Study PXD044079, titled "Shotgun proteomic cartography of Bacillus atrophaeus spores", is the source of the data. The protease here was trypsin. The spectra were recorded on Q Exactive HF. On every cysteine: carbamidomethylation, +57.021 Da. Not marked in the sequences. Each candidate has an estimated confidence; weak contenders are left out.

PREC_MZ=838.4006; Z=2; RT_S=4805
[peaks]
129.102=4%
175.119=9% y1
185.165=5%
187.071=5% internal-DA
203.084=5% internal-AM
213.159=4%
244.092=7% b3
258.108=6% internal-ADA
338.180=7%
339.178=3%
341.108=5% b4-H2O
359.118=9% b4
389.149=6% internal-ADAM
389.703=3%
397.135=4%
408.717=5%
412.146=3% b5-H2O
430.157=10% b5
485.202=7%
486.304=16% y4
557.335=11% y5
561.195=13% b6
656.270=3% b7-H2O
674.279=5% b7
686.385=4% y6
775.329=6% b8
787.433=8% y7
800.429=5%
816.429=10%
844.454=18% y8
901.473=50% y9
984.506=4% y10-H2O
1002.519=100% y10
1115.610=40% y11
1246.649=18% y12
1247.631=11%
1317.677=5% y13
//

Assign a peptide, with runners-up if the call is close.
GDADAMITGGTEAPLTR
Match probability: 99%